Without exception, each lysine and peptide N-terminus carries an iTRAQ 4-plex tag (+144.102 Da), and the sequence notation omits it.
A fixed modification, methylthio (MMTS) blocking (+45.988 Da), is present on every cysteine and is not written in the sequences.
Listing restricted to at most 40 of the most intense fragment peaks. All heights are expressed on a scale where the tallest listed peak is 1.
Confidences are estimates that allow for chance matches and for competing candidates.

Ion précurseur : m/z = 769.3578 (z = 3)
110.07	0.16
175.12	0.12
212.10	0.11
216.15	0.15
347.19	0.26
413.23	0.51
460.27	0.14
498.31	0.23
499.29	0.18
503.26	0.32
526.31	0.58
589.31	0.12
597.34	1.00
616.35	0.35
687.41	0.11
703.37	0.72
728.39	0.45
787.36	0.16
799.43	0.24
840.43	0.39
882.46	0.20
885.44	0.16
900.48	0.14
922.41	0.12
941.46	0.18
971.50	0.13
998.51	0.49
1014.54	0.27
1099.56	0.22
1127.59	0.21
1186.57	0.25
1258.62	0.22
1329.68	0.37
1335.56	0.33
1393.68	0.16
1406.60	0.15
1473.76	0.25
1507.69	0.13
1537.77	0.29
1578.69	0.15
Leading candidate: GPNIAMATACSTGTHSIGEAAR
Certainty: secure, 99%
Chemical formula: C90[13C]3H156N29[15N]O32S3
Calculated mass: 2305.0735 Da
Precursor mass error: -9.5 ppm
Intensity explained: 68%
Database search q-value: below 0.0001
Source protein: 3-oxoacyl-[acyl-carrier-protein] synthase 2 (fabF, A0A2W1KK83)
Protein's organism: Acidithiobacillus ferrooxidans
Observed mass: 2305.052 Da
Order taken from the database: G1-N3, G18-A21
Ion assignments:
110.07	0.16 Imm-H
175.12	0.12 y1
212.10	0.11 n/a
216.15	0.15 n/a
347.19	0.26 n/a
413.23	0.51 b3
460.27	0.14 n/a
498.31	0.23 n/a
499.29	0.18 n/a
503.26	0.32 y5
526.31	0.58 b4
589.31	0.12 n/a
597.34	1.00 b5
616.35	0.35 y6
687.41	0.11 n/a
703.37	0.72 y7
728.39	0.45 b6
787.36	0.16 n/a
799.43	0.24 b7
840.43	0.39 y8
882.46	0.20 b8-H2O
885.44	0.16 n/a
900.48	0.14 b8
922.41	0.12 b18-NH3^2
941.46	0.18 y9
971.50	0.13 b9
998.51	0.49 y10
1014.54	0.27 n/a
1099.56	0.22 y11
1127.59	0.21 n/a
1186.57	0.25 y12
1258.62	0.22 n/a
1329.68	0.37 n/a
1335.56	0.33 y13
1393.68	0.16 n/a
1406.60	0.15 y14
1473.76	0.25 n/a
1507.69	0.13 y15
1537.77	0.29 n/a
1578.69	0.15 y16

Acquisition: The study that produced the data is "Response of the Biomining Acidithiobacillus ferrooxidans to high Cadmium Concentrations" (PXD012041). organism=Acidithiobacillus ferrooxidans ATCC 53993. Cells washed, sonicated; proteins precipitated, reduced (TCEP), alkylated (MMTS), trypsin-digested, iTRAQ 4-plex labelled (114 control, 115 adapted 100 mM CdSO4, 116 75 mM CdSO4 shock), pooled; nanoLC C18 250 min gradient, TripleTOF 5600 IDA. Sample conditions: strain: ATCC 53993; material: cells; itraq mix: control (114), adapted to 100 mM CdSO4 (115), 60 min shock in 75 mM CdSO4 (116). Digestion of the proteins employed trypsin. The peptides were measured on TripleTOF 5600.